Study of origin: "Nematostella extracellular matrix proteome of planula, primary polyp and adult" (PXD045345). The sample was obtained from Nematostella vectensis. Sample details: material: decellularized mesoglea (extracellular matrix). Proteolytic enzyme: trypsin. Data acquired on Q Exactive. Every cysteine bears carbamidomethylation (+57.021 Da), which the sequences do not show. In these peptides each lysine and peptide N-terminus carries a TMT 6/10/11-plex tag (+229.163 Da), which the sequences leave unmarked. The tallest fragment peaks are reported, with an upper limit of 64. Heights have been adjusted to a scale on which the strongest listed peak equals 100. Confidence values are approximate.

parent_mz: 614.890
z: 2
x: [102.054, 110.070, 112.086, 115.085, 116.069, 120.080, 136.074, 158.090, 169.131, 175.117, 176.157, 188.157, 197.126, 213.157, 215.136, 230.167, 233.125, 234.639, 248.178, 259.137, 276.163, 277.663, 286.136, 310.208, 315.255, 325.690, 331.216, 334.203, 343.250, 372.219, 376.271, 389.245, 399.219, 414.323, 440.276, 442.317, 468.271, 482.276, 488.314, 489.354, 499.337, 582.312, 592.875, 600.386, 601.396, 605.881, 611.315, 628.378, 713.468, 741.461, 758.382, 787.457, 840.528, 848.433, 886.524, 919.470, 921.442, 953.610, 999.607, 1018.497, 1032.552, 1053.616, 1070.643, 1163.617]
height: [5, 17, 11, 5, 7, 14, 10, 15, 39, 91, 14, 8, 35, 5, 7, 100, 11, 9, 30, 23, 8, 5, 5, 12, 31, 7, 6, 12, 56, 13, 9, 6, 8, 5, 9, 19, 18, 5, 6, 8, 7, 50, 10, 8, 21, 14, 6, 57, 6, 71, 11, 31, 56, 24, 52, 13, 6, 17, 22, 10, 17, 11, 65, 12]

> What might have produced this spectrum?
#1 LVGEIVLTR, 99%

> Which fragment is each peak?
imm. E: 102.054
imm. R-17: 112.086
y1-17: 158.090
y1: 175.117
internal-LT-18: 197.126
internal-IV: 213.157
internal-LT: 215.136
tag ion: 230.167
y2-17: 259.137
y2: 276.163
internal-VGE: 286.136
a1: 315.255
b1: 343.250
y3-17: 372.219
y3: 389.245
internal-VGEI: 399.219
a2: 414.323
b2: 442.317
y4: 488.314
b3: 499.337
a4: 600.386
y5: 601.396
precursor-18^2: 605.881
b4: 628.378
a5: 713.468
b5: 741.461
y7: 787.457
b6: 840.528
y8: 886.524
b7: 953.610